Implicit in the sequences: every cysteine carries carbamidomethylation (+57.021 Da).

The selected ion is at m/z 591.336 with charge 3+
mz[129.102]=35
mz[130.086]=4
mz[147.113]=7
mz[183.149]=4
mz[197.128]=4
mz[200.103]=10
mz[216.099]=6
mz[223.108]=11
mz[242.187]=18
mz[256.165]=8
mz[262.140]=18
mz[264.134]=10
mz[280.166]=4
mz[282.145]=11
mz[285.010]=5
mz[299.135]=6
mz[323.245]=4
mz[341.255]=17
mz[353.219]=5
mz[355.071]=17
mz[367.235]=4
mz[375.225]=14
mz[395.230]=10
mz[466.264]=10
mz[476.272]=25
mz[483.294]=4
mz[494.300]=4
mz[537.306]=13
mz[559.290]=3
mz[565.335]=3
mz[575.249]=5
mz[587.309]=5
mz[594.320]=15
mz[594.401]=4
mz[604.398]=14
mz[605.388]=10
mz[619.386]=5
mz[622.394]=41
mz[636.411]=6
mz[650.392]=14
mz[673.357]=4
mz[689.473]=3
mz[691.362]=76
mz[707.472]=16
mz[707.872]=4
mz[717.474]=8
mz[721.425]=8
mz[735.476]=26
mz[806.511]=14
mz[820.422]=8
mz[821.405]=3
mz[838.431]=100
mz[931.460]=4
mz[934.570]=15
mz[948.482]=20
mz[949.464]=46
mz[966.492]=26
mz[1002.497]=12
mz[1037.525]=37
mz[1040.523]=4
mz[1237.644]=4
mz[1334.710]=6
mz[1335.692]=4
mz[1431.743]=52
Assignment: LKVPPSIAQFSQTLDK
Posterior probability: 0.99
Chemical formula: C81H134N20O24
Theoretical neutral mass: 1770.9880 Da
Bond coverage: 12 of 15
Measured neutral mass: 1770.986 Da
Peak assignments:
mz[129.102]=35 <y1-H2O>
mz[130.086]=4 <y1-NH3>
mz[147.113]=7 <y1>
mz[183.149]=4 <none>
mz[197.128]=4 <internal VP>
mz[200.103]=10 <internal AQ>
mz[216.099]=6 <internal SQ>
mz[223.108]=11 <none>
mz[242.187]=18 <b2>
mz[256.165]=8 <none>
mz[262.140]=18 <y2>
mz[264.134]=10 <internal PPS-H2O>
mz[280.166]=4 <none>
mz[282.145]=11 <internal PPS>
mz[285.010]=5 <none>
mz[299.135]=6 <none>
mz[323.245]=4 <b3-H2O>
mz[341.255]=17 <b3>
mz[353.219]=5 <none>
mz[355.071]=17 <none>
mz[367.235]=4 <none>
mz[375.225]=14 <y3>
mz[395.230]=10 <internal PPSI>
mz[466.264]=10 <internal PPSIA>
mz[476.272]=25 <y4>
mz[483.294]=4 <none>
mz[494.300]=4 <none>
mz[537.306]=13 <none>
mz[559.290]=3 <none>
mz[565.335]=3 <none>
mz[575.249]=5 <none>
mz[587.309]=5 <y5-NH3>
mz[594.320]=15 <none>
mz[594.401]=4 <a6>
mz[604.398]=14 <none>
mz[605.388]=10 <none>
mz[619.386]=5 <none>
mz[622.394]=41 <b6>
mz[636.411]=6 <none>
mz[650.392]=14 <none>
mz[673.357]=4 <y6-H2O>
mz[689.473]=3 <none>
mz[691.362]=76 <y6>
mz[707.472]=16 <none>
mz[707.872]=4 <y13-NH3++>
mz[717.474]=8 <none>
mz[721.425]=8 <none>
mz[735.476]=26 <b7>
mz[806.511]=14 <b8>
mz[820.422]=8 <y7-H2O>
mz[821.405]=3 <y7-NH3>
mz[838.431]=100 <y7>
mz[931.460]=4 <none>
mz[934.570]=15 <b9>
mz[948.482]=20 <y8-H2O>
mz[949.464]=46 <y8-NH3>
mz[966.492]=26 <y8>
mz[1002.497]=12 <none>
mz[1037.525]=37 <y9>
mz[1040.523]=4 <none>
mz[1237.644]=4 <y11>
mz[1334.710]=6 <none>
mz[1335.692]=4 <none>
mz[1431.743]=52 <y13>

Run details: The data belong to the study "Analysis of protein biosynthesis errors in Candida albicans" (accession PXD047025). The biological source of the sample is Candida albicans. Glass-bead lysis, then 12% SDS-PAGE with 8 gel fractions per lane and in-gel tryptic digestion. C18 nanoLC with a 92 min gradient on a Q Exactive, DDA top-10 HCD. Reinjections used exclusion lists of the most abundant peptides. Recorded for this sample: strain: T0; genotype: wild type; material: cells; medium: YPD; time: exponential phase (OD 1.0-1.5). Protein cleavage by trypsin. MS/MS acquired on Q Exactive.